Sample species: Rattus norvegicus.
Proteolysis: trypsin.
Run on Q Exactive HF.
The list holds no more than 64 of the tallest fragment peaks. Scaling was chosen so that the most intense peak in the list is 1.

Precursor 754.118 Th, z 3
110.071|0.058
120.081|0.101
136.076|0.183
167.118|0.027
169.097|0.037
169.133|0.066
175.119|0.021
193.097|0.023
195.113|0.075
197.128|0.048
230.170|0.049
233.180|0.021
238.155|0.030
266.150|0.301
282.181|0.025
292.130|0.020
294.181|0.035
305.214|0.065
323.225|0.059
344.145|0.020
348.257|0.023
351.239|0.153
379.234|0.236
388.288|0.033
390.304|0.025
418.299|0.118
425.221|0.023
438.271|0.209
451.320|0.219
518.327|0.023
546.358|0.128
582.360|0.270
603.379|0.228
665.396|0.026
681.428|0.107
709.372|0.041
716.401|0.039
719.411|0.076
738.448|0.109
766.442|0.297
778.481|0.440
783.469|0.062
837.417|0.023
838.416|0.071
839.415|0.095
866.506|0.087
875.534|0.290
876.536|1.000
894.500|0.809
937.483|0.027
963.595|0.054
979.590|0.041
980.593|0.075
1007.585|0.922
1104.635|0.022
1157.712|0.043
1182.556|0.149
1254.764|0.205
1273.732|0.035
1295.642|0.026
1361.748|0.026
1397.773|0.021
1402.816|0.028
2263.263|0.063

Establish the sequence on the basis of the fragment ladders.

For the precursor at m/z 754.118 in charge state 3+, the neutral mass is 2259.332 Da.

Reading from the C-terminal end, the y series starts at water plus a proton (19.018):
y1 451.320: +432.302 = K(+304.21)
y2 582.360: +131.040 = M
y3 681.428: +99.068 = V
y4 778.481: +97.053 = P
y5 875.534: +97.053 = P
Whole peptide (MH+) minus the last y ion: 1384.81 = an unresolved gap

The b series goes from the N-terminus, and its starting value is a proton (1.007):
b1 418.299: +417.292 = L/I with the terminal +304.21
b2 546.358: +128.059 = Q
b3 603.379: +57.021 = G
b4 766.442: +163.063 = Y
b5 894.500: +128.058 = Q
b6 1007.585: +113.085 = L/I
b7 1104.635: +97.050 = P

Joining the ladders at b 1104.635 and y 875.534: 281.18 = an unresolved gap

Result: (tmtpro)-LQGYQLP<281.18>PPVMK(tmtpro), incomplete where a mass is shown. Mass does not tell L from I, so L stands for either.

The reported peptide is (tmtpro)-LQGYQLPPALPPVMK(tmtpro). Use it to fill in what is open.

281.18 Da is PAL, whose residues add up to 281.174.
The peptide's calculated mass is 2259.331 Da.

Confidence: firm
Explained peaks: 451.320 is y1, 582.360 is y2, 681.428 is y3, 778.481 is y4, 875.534 is y5, 438.271 is y5++, 418.299 is b1, 546.358 is b2, 603.379 is b3, 766.442 is b4, 894.500 is b5, 1007.585 is b6, 1104.635 is b7, 390.304 is a1, 738.448 is a4, 866.506 is a5, 979.590 is a6, 167.118 is int(PP-CO), 169.097 is int(PA), 169.133 is int(PV-CO), 195.113 is int(PP), 197.128 is int(PV), 266.150 is int(PPA), 282.181 is int(PAL), 292.130 is int(YQ), 294.181 is int(PPV), 379.234 is int(LPPA), 425.221 is int(PPVM), 136.076 is Imm-Y, 305.214 is cleaved tag